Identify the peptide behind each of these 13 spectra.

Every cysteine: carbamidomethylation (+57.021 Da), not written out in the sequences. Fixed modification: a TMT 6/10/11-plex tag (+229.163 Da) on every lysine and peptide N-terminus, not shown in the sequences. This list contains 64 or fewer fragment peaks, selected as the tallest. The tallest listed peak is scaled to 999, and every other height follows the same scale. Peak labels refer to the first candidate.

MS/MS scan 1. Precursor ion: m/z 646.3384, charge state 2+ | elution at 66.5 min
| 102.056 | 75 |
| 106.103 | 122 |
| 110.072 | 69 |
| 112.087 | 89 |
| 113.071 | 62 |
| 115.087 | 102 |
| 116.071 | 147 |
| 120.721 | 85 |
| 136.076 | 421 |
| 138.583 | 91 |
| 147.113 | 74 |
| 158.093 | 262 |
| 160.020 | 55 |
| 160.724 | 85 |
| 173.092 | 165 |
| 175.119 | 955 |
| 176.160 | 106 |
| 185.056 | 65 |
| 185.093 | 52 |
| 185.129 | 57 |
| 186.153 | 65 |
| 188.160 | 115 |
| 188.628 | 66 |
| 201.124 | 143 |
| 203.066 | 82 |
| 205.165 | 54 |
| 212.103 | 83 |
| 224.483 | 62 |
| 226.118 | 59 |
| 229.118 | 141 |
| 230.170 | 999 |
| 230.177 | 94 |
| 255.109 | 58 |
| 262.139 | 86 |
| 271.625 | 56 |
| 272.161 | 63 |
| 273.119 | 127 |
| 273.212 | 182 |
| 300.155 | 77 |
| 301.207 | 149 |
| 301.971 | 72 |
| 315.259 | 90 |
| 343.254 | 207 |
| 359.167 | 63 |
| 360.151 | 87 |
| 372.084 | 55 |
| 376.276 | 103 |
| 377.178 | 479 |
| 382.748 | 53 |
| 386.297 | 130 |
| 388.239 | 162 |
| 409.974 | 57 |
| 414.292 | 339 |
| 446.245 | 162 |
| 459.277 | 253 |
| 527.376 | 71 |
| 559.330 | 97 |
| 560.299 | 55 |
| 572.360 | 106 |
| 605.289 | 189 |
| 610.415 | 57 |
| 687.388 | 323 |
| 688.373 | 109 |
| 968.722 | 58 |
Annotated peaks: y1 = 175.119; y3 = 377.178; y5 = 605.289; b1 = 301.207; b2 = 388.239; b3 = 459.277; b4 = 572.360; b5 = 687.388; y1-17 = 158.093; y2-17 = 273.119; y3-18 = 359.167; y3-17 = 360.151; a1 = 273.212; internal SAL = 272.161; internal ALD = 300.155; immonium R-17 = 112.087; intact tag = 230.170
Suggested sequence: ASALDLDSDR - 99%

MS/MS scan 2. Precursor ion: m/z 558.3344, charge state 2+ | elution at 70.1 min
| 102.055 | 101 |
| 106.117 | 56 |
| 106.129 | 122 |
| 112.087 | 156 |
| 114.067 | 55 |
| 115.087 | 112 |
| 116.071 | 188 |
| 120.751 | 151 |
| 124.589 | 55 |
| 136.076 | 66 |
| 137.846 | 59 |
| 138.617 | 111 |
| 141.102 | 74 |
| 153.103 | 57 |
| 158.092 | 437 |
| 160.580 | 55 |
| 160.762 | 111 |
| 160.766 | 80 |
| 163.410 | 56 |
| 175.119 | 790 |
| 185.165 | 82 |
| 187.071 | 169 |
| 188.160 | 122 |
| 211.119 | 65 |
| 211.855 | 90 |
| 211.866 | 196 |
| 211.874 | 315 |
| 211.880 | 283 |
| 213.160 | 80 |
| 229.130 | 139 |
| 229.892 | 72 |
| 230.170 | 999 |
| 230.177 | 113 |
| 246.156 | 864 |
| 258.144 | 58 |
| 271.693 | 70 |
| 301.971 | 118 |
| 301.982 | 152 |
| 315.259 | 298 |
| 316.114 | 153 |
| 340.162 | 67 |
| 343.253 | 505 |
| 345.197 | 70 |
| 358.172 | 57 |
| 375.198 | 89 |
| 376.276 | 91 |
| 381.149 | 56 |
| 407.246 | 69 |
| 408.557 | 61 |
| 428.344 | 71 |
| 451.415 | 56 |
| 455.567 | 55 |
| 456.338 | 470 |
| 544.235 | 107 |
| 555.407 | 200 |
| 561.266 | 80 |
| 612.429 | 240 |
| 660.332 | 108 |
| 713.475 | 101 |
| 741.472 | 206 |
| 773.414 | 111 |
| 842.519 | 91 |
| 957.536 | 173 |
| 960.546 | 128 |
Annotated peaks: y1 = 175.119; y2 = 246.156; y3 = 375.198; y5 = 561.266; y6 = 660.332; y7 = 773.414; b1 = 343.253; b2 = 456.338; b3 = 555.407; b4 = 612.429; b5 = 741.472; y1-17 = 158.092; y2-17 = 229.130; y3-17 = 358.172; y5-17 = 544.235; a1 = 315.259; a2 = 428.344; a5 = 713.475; internal LV-28 = 185.165; internal GE = 187.071; internal LV = 213.160; internal GEE = 316.114; immonium E = 102.055; immonium R-17 = 112.087; intact tag = 230.170
Suggested sequence: LLVGEEAR - 99%

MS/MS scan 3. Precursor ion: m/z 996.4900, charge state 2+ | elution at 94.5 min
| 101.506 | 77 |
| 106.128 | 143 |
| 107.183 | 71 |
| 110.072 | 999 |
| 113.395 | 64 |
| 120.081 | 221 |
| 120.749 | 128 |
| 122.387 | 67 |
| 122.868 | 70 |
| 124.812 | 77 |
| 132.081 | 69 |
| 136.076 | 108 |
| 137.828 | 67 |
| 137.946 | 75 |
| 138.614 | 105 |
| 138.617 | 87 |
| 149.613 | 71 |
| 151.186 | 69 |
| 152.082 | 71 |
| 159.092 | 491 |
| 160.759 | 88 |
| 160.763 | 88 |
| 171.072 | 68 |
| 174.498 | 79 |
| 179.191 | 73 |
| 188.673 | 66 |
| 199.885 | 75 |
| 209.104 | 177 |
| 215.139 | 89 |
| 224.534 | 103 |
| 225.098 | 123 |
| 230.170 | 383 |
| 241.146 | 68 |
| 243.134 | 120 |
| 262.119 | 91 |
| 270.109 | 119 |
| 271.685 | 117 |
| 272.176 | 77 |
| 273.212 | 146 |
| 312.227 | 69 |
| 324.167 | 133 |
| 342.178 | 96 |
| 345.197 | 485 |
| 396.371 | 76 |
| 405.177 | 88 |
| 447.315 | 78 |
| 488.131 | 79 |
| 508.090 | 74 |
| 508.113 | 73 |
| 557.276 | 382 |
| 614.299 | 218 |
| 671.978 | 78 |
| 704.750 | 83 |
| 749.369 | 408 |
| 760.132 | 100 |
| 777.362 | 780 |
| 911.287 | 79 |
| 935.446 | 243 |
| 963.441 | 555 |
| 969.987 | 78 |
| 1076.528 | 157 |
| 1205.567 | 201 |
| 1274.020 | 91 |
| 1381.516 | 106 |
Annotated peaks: y3 = 342.178; b1 = 345.197; b3 = 557.276; b4 = 614.299; b5 = 777.362; b6 = 963.441; b7 = 1076.528; b8 = 1205.567; y3-18 = 324.167; a5 = 749.369; a6 = 935.446; internal AH = 209.104; internal IE-28 = 215.139; internal HS = 225.098; internal IE = 243.134; internal FN = 262.119; internal PDG = 270.109; immonium H = 110.072; immonium F = 120.081; immonium Y = 136.076; immonium W = 159.092; intact tag = 230.170
Suggested sequence: DPDGYWIEIFNAHSV - 99%

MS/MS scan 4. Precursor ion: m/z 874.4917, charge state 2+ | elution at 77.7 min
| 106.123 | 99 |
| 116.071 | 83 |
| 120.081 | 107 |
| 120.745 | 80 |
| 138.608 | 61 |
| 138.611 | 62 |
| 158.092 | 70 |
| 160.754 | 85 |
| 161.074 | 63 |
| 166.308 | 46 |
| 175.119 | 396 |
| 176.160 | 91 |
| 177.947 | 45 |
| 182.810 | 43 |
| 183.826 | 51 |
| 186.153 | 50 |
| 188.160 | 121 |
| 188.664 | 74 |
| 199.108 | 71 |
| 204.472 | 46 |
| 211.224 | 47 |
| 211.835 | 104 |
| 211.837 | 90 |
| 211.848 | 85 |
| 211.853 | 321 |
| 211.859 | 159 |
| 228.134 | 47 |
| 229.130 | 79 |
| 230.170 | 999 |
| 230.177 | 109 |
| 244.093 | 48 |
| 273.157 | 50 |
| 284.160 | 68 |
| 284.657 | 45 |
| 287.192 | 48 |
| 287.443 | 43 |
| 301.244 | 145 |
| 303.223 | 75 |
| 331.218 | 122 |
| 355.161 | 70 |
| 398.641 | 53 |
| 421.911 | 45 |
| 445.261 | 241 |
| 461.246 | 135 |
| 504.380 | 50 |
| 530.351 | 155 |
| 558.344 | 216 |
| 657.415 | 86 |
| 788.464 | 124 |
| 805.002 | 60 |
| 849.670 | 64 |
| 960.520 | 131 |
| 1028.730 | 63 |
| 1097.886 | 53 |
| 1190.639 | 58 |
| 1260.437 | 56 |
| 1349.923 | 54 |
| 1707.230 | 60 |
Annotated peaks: y1 = 175.119; y8 = 788.464; y12 = 1190.639; b1 = 331.218; b2 = 445.261; b3 = 558.344; b4 = 657.415; b7 = 960.520; y1-17 = 158.092; y2-17 = 229.130; a1 = 303.223; a3 = 530.351; intact tag = 230.170
Suggested sequence: TNLVTSDVASTLAAR - 90%

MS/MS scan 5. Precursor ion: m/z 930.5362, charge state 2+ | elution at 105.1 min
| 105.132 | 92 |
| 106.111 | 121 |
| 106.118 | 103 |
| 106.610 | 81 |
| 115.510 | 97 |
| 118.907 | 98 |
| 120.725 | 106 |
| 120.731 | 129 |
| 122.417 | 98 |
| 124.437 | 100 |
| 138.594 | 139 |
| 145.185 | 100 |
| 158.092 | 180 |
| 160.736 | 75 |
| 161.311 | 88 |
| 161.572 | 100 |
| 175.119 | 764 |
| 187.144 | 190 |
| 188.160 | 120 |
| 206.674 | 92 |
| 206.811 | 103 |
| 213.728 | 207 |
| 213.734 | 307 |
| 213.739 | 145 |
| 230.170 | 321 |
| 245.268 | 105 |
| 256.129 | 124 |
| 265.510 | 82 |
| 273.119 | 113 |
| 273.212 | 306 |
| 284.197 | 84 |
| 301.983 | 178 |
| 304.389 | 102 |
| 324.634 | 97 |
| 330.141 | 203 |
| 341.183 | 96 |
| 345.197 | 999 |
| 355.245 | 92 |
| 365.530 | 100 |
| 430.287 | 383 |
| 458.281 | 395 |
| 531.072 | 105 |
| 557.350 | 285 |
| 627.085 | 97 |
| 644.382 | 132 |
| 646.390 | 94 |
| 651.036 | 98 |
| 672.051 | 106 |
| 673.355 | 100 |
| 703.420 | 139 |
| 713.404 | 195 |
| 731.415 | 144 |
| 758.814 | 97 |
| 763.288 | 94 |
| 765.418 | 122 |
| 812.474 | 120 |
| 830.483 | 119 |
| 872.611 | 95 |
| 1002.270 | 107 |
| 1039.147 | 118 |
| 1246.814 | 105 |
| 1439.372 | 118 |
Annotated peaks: y1 = 175.119; b1 = 345.197; b2 = 458.281; b3 = 557.350; b4 = 644.382; b5 = 731.415; b6 = 830.483; y1-17 = 158.092; y2-17 = 273.119; y3-17 = 330.141; b5-18 = 713.404; b6-18 = 812.474; a2 = 430.287; a5 = 703.420; internal GLL = 284.197; intact tag = 230.170
Suggested sequence: DLVSSVVSGLLTIGDR - 90%

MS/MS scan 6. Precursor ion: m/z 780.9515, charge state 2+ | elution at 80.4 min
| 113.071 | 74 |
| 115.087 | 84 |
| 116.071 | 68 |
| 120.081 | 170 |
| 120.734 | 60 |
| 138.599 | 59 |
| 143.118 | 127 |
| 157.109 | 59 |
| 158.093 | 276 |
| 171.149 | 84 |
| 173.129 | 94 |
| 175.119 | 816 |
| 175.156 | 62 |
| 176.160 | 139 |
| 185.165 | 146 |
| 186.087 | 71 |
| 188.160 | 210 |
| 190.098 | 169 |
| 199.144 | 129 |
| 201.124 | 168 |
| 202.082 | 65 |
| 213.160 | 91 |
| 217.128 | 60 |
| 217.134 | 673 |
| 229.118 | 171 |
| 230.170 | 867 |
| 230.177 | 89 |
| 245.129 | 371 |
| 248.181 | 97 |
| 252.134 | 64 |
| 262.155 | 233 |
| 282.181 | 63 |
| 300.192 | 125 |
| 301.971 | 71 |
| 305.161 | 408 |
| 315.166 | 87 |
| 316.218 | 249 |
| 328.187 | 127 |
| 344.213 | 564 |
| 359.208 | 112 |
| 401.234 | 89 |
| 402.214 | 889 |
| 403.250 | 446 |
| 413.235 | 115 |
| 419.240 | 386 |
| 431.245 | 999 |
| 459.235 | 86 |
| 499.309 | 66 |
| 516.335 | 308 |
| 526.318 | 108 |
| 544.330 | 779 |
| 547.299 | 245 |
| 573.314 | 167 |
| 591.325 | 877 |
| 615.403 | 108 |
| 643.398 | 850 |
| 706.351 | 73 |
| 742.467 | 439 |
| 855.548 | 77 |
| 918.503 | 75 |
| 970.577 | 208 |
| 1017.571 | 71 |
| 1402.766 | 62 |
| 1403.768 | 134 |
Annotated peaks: y1 = 175.119; y3 = 419.240; y5 = 591.325; y6 = 706.351; y8 = 918.503; y9 = 1017.571; b1 = 344.213; b2 = 431.245; b3 = 544.330; b4 = 643.398; b5 = 742.467; b6 = 855.548; b7 = 970.577; y1-18 = 157.109; y1-17 = 158.093; y2-17 = 305.161; y3-17 = 402.214; y5-18 = 573.314; b2-18 = 413.235; b3-18 = 526.318; a1 = 316.218; a2 = 403.250; a3 = 516.335; a4 = 615.403; internal VV-28 = 171.149; internal SI-28 = 173.129; internal IV-28 = 185.165; internal VV = 199.144; internal SI = 201.124; internal IV = 213.160; internal PF-28 = 217.134; internal ID = 229.118; internal PF = 245.129; internal SIV-18 = 282.181; internal SIV = 300.192; internal VID = 328.187; immonium F = 120.081; intact tag = 230.170
Suggested sequence: NSIVVIDATPFR - 99%

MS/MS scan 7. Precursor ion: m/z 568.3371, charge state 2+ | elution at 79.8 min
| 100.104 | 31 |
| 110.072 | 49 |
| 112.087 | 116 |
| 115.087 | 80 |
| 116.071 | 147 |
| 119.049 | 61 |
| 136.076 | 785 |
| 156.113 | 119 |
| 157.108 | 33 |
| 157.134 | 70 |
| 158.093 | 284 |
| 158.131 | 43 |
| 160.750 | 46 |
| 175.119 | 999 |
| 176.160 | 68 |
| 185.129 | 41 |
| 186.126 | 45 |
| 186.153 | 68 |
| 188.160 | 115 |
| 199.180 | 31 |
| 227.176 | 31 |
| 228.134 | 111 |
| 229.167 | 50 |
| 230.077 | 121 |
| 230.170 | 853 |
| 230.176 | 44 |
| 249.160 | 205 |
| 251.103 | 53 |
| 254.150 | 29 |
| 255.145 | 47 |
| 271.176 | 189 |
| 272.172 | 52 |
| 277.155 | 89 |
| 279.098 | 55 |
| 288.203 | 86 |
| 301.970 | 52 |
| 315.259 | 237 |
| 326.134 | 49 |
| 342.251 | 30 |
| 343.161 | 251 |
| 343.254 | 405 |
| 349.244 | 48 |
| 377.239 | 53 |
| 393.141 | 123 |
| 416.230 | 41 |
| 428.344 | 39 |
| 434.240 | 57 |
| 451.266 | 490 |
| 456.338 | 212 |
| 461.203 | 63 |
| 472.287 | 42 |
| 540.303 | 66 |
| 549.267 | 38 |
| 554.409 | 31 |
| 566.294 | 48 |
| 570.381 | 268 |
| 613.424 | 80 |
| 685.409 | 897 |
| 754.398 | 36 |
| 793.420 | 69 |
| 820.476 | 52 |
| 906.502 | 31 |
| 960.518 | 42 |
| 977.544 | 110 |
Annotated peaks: y1 = 175.119; y2 = 288.203; y3 = 451.266; y4 = 566.294; y6 = 793.420; b1 = 343.254; b2 = 456.338; b3 = 570.381; b4 = 685.409; y1-18 = 157.108; y1-17 = 158.093; y2-17 = 271.176; y3-17 = 434.240; y4-17 = 549.267; a1 = 315.259; a2 = 428.344; internal LN = 228.134; internal ND = 230.077; internal YL-28 = 249.160; internal DY-28 = 251.103; internal YL = 277.155; internal DY = 279.098; internal LND = 343.161; internal NDY = 393.141; immonium R-17 = 112.087; immonium Y = 136.076; intact tag = 230.170
Suggested sequence: LLNDYLR - 95%

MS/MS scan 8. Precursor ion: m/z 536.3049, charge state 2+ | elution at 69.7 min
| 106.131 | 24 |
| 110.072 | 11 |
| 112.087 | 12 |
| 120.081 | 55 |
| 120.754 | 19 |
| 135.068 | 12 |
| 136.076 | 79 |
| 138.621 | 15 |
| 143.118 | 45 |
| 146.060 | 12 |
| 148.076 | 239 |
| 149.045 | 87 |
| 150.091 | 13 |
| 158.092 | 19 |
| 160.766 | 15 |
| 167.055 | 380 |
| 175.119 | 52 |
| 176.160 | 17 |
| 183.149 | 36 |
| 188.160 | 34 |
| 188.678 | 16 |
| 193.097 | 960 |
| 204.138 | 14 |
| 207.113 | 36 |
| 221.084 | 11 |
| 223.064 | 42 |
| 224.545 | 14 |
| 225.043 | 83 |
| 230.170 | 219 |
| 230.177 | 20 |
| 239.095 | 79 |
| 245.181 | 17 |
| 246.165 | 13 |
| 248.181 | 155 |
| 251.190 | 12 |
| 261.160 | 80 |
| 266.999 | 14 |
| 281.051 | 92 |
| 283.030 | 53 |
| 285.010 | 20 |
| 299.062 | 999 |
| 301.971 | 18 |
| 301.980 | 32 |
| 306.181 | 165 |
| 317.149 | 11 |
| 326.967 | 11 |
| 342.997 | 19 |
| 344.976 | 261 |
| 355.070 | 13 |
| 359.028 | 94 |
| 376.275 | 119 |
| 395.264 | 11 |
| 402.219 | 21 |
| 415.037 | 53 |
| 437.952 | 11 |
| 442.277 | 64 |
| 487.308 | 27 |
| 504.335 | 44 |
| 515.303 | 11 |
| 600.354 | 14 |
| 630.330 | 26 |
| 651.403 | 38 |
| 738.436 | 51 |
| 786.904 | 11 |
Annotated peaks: y1 = 175.119; y4 = 442.277; b2 = 402.219; b3 = 515.303; b4 = 630.330; y1-17 = 158.092; a3 = 487.308; immonium R-17 = 112.087; intact tag = 230.170
Suggested sequence: GDLDPLGR - 90%

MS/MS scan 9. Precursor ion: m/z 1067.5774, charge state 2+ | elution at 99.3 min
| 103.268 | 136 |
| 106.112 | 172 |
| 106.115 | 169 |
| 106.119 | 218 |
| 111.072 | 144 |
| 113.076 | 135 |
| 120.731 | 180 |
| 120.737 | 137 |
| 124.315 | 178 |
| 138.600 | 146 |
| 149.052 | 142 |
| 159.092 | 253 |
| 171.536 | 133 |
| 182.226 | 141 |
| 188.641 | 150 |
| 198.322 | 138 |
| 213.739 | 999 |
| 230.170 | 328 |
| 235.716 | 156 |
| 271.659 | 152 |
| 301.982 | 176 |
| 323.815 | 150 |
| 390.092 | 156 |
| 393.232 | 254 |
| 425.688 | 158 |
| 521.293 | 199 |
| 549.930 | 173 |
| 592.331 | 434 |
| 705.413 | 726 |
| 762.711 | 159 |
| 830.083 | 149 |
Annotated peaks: b1 = 393.232; b2 = 521.293; b3 = 592.331; b4 = 705.413; immonium W = 159.092; intact tag = 230.170
Suggested sequence: YQALPTEVAQWAQSSLI - 90%

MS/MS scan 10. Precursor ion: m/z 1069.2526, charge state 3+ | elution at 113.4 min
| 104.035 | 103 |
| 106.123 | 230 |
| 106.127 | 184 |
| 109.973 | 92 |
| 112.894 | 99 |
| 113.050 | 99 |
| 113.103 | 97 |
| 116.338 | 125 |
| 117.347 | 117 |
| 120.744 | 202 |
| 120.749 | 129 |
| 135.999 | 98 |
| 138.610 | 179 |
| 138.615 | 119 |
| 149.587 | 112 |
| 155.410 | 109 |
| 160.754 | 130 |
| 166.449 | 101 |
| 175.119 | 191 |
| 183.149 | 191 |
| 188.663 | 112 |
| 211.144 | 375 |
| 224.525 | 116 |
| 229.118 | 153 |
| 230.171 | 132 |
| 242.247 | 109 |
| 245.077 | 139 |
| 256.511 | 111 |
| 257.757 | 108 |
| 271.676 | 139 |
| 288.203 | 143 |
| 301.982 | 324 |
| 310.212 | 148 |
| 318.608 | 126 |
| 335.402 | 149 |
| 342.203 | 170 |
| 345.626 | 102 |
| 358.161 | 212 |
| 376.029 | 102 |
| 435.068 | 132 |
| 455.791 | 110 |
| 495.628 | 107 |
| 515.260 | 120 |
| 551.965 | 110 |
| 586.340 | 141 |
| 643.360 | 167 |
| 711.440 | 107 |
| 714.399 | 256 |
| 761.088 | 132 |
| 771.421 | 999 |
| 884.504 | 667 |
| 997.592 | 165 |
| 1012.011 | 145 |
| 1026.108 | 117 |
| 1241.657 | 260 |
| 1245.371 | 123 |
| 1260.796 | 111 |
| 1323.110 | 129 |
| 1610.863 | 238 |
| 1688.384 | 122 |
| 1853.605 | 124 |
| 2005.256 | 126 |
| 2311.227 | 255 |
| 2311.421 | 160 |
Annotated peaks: y1 = 175.119; y2 = 288.203; y14 = 1610.863; b3 = 586.340; b4 = 643.360; b5 = 714.399; b6 = 771.421; b7 = 884.504; b8 = 997.592; b10 = 1241.657; internal VPL = 310.212; internal ILD = 342.203; internal LDE = 358.161; intact tag = 230.171
Suggested sequence: VEQGAGILDEIAAVPLVEVAEEDVLELR - 90%

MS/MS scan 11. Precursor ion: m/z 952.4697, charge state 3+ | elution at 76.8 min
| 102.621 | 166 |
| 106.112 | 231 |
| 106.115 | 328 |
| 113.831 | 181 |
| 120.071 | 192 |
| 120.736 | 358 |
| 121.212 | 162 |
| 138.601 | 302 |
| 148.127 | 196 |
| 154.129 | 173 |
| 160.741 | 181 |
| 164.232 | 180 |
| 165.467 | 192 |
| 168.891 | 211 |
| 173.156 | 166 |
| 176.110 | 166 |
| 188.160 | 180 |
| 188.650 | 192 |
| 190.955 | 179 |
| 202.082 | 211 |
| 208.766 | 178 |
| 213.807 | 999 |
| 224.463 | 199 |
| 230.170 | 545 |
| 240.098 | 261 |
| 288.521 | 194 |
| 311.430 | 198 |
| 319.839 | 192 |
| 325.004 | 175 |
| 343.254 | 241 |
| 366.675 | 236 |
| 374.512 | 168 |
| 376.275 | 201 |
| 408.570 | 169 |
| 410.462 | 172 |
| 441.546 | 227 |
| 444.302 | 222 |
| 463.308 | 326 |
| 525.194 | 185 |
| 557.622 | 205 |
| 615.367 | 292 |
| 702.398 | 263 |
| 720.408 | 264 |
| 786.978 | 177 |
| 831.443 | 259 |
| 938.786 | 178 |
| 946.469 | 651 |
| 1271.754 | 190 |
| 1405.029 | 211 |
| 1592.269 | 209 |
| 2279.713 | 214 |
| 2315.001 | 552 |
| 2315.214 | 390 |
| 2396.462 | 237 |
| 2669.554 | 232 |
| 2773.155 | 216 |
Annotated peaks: y1 = 376.275; y2 = 463.308; y4 = 720.408; b1 = 343.254; b2 = 444.302; b4 = 615.367; b5 = 702.398; b6 = 831.443; b7 = 946.469; intact tag = 230.170
Suggested sequence: LTGNSEDSM(+15.99)EQEAISNAIEQSK - 90%

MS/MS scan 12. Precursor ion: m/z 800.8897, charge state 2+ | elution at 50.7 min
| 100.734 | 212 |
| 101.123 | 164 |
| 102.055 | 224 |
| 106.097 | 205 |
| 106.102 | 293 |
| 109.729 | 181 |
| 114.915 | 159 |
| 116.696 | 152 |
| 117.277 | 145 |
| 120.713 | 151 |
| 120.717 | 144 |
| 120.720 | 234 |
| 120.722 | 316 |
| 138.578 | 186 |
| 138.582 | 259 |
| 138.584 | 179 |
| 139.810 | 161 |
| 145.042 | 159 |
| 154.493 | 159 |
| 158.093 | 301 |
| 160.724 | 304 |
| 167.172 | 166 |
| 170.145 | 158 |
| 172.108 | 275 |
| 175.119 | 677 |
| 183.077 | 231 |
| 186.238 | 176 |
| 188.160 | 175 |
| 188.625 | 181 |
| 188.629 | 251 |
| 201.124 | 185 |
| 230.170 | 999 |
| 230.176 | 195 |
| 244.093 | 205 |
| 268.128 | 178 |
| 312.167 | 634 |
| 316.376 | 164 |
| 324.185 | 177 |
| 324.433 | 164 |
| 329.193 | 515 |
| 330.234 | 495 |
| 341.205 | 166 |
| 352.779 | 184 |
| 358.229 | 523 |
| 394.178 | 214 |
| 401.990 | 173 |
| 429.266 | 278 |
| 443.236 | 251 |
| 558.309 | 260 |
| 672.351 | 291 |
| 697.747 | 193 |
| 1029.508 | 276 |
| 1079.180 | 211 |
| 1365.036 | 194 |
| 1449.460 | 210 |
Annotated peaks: y1 = 175.119; y3 = 329.193; y4 = 443.236; b1 = 358.229; b2 = 429.266; b3 = 558.309; b4 = 672.351; b7 = 1029.508; y1-17 = 158.093; y3-17 = 312.167; a1 = 330.234; immonium E = 102.055; intact tag = 230.170
Suggested sequence: QAENEVEENPGR - 99%

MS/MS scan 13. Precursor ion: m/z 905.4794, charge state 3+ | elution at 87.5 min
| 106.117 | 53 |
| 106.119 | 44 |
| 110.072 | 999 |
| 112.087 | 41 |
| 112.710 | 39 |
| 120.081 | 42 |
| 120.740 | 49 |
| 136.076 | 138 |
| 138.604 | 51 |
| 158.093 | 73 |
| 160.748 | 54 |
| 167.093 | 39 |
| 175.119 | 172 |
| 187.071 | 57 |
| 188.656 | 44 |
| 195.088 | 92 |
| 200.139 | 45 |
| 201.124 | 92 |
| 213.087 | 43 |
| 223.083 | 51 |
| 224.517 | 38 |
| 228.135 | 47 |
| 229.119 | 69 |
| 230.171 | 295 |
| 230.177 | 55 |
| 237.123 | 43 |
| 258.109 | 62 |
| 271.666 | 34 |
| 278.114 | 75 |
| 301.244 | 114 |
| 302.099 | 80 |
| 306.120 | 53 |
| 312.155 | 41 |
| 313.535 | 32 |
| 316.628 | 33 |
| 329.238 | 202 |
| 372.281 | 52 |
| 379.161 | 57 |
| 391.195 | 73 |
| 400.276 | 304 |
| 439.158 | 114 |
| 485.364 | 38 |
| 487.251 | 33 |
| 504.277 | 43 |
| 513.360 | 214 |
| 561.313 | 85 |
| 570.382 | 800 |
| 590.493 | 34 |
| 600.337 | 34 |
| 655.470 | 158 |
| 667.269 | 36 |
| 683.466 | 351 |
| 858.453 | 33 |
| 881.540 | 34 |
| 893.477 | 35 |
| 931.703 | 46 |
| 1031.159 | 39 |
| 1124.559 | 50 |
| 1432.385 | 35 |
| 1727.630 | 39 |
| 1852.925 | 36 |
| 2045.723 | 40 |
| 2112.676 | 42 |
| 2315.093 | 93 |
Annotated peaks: y1 = 175.119; y3 = 391.195; y4 = 504.277; y9 = 1124.559; b1 = 329.238; b2 = 400.276; b3 = 513.360; b4 = 570.382; b5 = 683.466; b9(2+) = 561.313; y1-17 = 158.093; y4-17 = 487.251; y5-17 = 600.337; a1 = 301.244; a2 = 372.281; a3 = 485.364; a5 = 655.470; internal HG-28 = 167.093; internal GE = 187.071; internal HG = 195.088; internal NL-28 = 200.139; internal LS = 201.124; internal NL = 228.135; internal DI = 229.119; internal DAA = 258.109; internal YN = 278.114; internal GED = 302.099; internal TYN = 379.161; internal HGED = 439.158; immonium H = 110.072; immonium R-17 = 112.087; immonium Y = 136.076; intact tag = 230.171
Suggested sequence: VAIGIHGEDIDAAVETYNLLSER - 90%

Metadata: This sample is of Drosophila melanogaster origin. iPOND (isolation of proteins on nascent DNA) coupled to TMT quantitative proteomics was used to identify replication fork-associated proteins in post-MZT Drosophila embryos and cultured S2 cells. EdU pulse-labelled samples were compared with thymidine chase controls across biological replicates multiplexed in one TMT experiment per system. The proteins were cleaved with trypsin. Fragment ions were generated by HCD.